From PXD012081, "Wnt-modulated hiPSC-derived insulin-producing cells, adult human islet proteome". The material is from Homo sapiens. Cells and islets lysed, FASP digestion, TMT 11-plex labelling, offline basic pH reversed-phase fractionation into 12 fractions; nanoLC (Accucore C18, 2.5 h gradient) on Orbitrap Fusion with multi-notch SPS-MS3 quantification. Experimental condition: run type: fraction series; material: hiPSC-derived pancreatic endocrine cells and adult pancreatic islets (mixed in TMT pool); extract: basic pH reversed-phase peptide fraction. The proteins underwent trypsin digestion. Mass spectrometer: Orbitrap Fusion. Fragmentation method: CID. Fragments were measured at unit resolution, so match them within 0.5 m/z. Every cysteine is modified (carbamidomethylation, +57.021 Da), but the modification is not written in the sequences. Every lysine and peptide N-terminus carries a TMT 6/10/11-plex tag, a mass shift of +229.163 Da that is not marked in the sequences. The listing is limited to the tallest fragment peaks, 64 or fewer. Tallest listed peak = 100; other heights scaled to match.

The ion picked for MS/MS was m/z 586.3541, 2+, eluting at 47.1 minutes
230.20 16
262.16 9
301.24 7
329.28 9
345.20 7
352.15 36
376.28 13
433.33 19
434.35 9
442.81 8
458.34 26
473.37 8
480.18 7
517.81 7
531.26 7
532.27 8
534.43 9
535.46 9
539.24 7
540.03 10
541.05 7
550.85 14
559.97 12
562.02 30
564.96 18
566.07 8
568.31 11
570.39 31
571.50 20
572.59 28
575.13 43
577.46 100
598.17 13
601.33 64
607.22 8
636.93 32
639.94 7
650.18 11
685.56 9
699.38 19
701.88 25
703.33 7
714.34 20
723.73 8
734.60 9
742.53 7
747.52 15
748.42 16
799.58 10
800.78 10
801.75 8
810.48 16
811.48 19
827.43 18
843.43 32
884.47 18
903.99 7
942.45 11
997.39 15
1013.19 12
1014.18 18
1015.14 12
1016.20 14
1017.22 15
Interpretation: VELQQGLR
How sure: firm, 99%
Other possibilities: none found
PTMs: only the fixed ones
Formula: C48[13C]4H91N14[15N]O15
Calculated monoisotopic mass: 1170.6924 Da
Bond coverage: 6 of 7
Taxon: Homo sapiens
Neutral mass: 1170.694 Da
Labelled peaks: 345.20 (y_3) | 473.37 (y_4) | 601.33 (y_5) | 714.34 (y_6) | 843.43 (y_7) | 329.28 (b_1) | 458.34 (b_2) | 699.38 (b_4) | 827.43 (b_5) | 884.47 (b_6) | 810.48 (b_5-17) | 301.24 (a_1) | 577.46 (parent-18^2)